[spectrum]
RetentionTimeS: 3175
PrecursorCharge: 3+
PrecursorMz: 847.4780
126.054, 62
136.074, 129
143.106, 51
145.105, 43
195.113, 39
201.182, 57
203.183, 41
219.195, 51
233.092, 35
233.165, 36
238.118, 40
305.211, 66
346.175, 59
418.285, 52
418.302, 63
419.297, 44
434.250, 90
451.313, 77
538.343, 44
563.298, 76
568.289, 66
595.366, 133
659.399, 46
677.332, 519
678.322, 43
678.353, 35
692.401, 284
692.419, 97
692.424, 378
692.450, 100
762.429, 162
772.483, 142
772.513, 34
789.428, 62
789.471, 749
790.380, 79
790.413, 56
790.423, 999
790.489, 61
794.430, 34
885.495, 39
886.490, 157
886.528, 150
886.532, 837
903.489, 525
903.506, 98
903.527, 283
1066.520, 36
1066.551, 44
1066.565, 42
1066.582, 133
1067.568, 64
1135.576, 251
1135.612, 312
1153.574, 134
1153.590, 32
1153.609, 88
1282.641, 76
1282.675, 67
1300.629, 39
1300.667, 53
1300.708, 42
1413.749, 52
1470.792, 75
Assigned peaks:
| m/z | ion |
|---|---|
| 451.313 | y1 |
| 538.343 | y2 |
| 595.366 | y3 |
| 692.424 | y4 |
| 789.471 | y5 |
| 886.528 | y6 |
| 434.250 | b1 |
| 563.298 | b2 |
| 677.332 | b3 |
| 790.423 | b4 |
| 903.506 | b5 |
| 1066.565 | b6 |
| 1153.609 | b7 |
| 1300.667 | b8 |
| 1413.749 | b9 |
| 1470.792 | b10 |
| 885.495 | b5-H2O |
| 886.490 | b5-NH3 |
| 1135.576 | b7-H2O |
| 1282.675 | b8-H2O |
| 762.429 | a4 |
| 195.113 | PP internal |
| 136.074 | imm(Y) |
| 305.211 | whole tag |
Candidate: (itraq8)-EENIIYSFLGLAPPPGSK(itraq8), probability 99%
PTMs: an iTRAQ 8-plex tag on the N-terminus and an iTRAQ 8-plex tag on K18
Molecular formula: C104[13C]14H186N26[15N]2O33
Theoretical neutral mass: 2539.4147 Da
Precursor mass error: -1.0 ppm
Explained intensity: 51%
From protein: SH3 domain binding glutamate rich protein (SH3BGR, A0ABI8A6U7)
Position in protein: 148-165
Taxon: Felis catus

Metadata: Sample species: Felis catus. Recorded for this sample: time: 7 days post-infection. Cleaved with trypsin. MS instrument: TripleTOF 5600.